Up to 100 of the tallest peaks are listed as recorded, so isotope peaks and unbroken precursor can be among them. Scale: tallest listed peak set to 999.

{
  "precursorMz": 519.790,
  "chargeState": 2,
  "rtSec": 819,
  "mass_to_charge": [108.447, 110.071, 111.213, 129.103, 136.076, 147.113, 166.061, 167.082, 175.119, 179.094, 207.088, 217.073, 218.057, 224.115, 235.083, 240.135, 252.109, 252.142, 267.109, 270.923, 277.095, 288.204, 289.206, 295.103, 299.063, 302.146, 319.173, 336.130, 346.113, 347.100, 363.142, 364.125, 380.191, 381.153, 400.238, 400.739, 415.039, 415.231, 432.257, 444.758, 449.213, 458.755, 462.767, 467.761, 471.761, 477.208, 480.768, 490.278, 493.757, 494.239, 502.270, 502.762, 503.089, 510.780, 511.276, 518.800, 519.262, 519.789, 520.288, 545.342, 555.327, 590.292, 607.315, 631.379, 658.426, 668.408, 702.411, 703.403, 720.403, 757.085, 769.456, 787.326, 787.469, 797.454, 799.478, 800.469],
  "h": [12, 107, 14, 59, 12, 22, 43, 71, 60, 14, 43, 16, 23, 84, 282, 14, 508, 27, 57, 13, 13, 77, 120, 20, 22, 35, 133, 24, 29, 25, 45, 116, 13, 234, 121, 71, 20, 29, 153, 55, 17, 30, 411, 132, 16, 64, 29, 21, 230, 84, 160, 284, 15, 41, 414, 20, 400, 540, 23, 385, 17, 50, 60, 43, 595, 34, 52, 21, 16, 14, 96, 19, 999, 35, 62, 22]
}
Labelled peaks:
175.12: y1
319.17: y3
432.26: y4
545.34: y5
658.43: y6
787.47: y7
462.77: y8++
252.11: b2
381.15: b3
494.24: b4
607.32: b5
720.40: b6
302.15: y3-NH3
415.23: y4-NH3
769.46: y7-H2O
235.08: b2-NH3
363.14: b3-H2O
364.13: b3-NH3
477.21: b4-NH3
590.29: b5-NH3
224.12: a2
510.78: precursor-H2O++
511.28: precursor-NH3++
519.79: precursor++
267.11: internal-HE
380.19: internal-HEI
110.07: imm(H)
520.29: precursor++ isotope
Candidate: NHEILIGSR
Chance of being right: 99%
Modified residues: none | Calculated mass: 1037.5618 Da | Matched intensity: 68% | Bond coverage: 7 of 8 | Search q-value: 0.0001 | From protein: NADP oxidoreductase, coenzyme F420-dependent (MMP1550, Q6LX04) | Protein's organism: Methanococcus maripaludis | Observed mass: 1037.565 Da | Stretches of unproven order: G7-S8

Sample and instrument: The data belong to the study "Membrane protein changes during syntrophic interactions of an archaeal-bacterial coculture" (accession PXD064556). The study covers Nitratidesulfovibrio vulgaris str. Hildenborough and Methanococcus maripaludis S2. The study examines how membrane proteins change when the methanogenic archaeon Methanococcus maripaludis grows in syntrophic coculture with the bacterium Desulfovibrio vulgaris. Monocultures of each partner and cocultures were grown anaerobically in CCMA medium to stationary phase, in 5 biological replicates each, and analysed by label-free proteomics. Recorded for this sample: treatment: monoculture; material: whole cells; medium: CCMA medium, anaerobic, 37 °C; time: stationary phase. Proteolytic enzyme: trypsin. The fragmentation method was HCD, and the measurements were made on Orbitrap Exploris 480.